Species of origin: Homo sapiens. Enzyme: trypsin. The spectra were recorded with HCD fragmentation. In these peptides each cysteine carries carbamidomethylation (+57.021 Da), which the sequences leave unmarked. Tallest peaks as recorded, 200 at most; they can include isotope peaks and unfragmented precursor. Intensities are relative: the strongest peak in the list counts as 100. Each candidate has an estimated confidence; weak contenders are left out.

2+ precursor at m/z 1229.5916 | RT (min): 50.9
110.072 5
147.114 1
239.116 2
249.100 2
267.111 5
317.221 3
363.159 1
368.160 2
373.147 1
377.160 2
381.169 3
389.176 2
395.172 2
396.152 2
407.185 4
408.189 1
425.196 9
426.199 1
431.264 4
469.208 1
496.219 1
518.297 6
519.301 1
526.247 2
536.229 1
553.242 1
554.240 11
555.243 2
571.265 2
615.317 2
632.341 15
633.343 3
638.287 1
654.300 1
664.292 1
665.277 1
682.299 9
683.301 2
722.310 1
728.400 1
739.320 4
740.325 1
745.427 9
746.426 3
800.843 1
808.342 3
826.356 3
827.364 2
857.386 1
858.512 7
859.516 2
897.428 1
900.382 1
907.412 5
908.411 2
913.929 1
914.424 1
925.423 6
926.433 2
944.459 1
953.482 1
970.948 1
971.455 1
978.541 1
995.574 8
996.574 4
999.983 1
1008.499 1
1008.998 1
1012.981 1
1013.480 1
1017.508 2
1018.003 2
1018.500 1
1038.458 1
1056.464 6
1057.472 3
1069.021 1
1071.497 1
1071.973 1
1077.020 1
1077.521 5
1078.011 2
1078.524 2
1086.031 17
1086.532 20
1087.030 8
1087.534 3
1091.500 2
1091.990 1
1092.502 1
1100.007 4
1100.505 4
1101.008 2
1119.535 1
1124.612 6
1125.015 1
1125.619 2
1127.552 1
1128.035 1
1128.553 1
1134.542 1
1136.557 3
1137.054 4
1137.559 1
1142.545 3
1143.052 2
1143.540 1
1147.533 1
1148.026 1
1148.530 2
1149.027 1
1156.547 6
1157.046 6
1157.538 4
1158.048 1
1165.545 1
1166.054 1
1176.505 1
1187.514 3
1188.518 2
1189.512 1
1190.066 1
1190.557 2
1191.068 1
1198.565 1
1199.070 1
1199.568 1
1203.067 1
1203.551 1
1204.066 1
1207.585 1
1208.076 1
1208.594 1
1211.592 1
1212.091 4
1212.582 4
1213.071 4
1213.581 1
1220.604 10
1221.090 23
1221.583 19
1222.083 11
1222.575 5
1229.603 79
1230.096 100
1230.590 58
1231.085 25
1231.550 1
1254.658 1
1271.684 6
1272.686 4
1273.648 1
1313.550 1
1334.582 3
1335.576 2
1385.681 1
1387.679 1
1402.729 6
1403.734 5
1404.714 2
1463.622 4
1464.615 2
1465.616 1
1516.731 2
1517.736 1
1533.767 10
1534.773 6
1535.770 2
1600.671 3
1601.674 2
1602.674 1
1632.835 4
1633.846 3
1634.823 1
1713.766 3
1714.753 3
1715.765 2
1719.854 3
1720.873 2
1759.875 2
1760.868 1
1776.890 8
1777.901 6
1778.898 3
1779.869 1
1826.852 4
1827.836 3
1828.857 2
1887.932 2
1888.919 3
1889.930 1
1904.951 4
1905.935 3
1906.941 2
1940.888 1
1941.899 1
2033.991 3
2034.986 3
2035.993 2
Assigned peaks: y1 (147.114); y3 (317.221); y4 (431.264); y5 (518.297); y6 (632.341); y7 (745.427); y8 (858.512); y9 (995.574); y10 (1124.612); y11 (1271.684); y12 (1402.729); y13 (1533.767); y14 (1632.835); y15 (1719.854); y16 (1776.890); y17 (1904.951); y18 (2033.991); y18++ (1017.508); y19++ (1086.031); y20++ (1136.557); b3 (425.196); b4 (554.240); b5 (682.299); b6 (739.320); b7 (826.356); b8 (925.423); b9 (1056.464); b10 (1187.514); b11 (1334.582); b12 (1463.622); b13 (1600.671); b13++ (800.843); b14 (1713.766); b14++ (857.386); b15 (1826.852); b15++ (913.929); b16 (1940.888); b16++ (970.948); b18++ (1071.497); b19++ (1100.007); b20++ (1156.547); y6-NH3 (615.317); y7-NH3 (728.400); y9-NH3 (978.541); y11-NH3 (1254.658); y13-NH3 (1516.731); y16-NH3 (1759.875); y17-NH3 (1887.932); y17-NH3++ (944.459); y18-H2O++ (1008.499); y19-H2O++ (1077.020); y19-NH3++ (1077.521); y20-H2O++ (1127.552); y20-NH3++ (1128.035); b3-H2O (407.185); b4-H2O (536.229); b5-H2O (664.292); b5-NH3 (665.277); b7-H2O (808.342); b8-H2O (907.412); b9-H2O (1038.458); b20-H2O++ (1147.533); b20-NH3++ (1148.026); a4 (526.247); a8 (897.428); precursor-NH3++ (1221.090); precursor++ (1229.603); TH internal (239.116); HE-H2O internal (249.100); HE internal (267.111); THE internal (368.160); NSNG internal (373.147); HEQ-H2O internal (377.160); HEQ internal (395.172); THEQ internal (496.219); H immonium (110.072); b3-H2O isotope (408.189); b3 isotope (426.199); y5 isotope (519.301); b4 isotope (555.243); y6 isotope (633.343); b5 isotope (683.301); b6 isotope (740.325); y7 isotope (746.426); b7 isotope (827.364); y8 isotope (859.516); b8-H2O isotope (908.411); b15++ isotope (914.424); b8 isotope (926.433); b16++ isotope (971.455); y9 isotope (996.574); y18++ isotope (1018.003); y18++ 2nd isotope (1018.500); b9 isotope (1057.472); y19++ isotope (1086.532); y19++ 2nd isotope (1087.030); y19++ 3rd isotope (1087.534); b19++ isotope (1100.505); b19++ 2nd isotope (1101.008); y10 isotope (1125.619); y20++ isotope (1137.054); y20++ 2nd isotope (1137.559); b20-NH3++ isotope (1148.530); b20-NH3++ 2nd isotope (1149.027); b20++ isotope (1157.046); b20++ 2nd isotope (1157.538); b20++ 3rd isotope (1158.048); b10 isotope (1188.518); b10 2nd isotope (1189.512); precursor-NH3++ isotope (1221.583); precursor-NH3++ 2nd isotope (1222.083); precursor-NH3++ 3rd isotope (1222.575); precursor++ isotope (1230.096); precursor++ 2nd isotope (1230.590); precursor++ 3rd isotope (1231.085); y11 isotope (1272.686); b11 isotope (1335.576); y12 isotope (1403.734); b12 isotope (1464.615); b12 2nd isotope (1465.616); y13-NH3 isotope (1517.736); y13 isotope (1534.773); y13 2nd isotope (1535.770); b13 isotope (1601.674); b13 2nd isotope (1602.674); y14 isotope (1633.846); y16-NH3 isotope (1760.868); y16 isotope (1777.901); y16 2nd isotope (1778.898); b16 isotope (1941.899); y18 isotope (2034.986); y18 2nd isotope (2035.993)
Peptide call: WTHEQGSVMMFEHLINSNGIK
How sure: confident
Modifications: none | Precursor error: +4.8 ppm | Share of listed intensity explained: 87% | Cleavages seen: 20 of 20 | Protein: Deoxynucleoside triphosphate triphosphohydrolase SAMHD1 (SAMHD1, Q9Y3Z3) | Position in protein: 231-251 | Species: Homo sapiens | Stretches of unproven order: none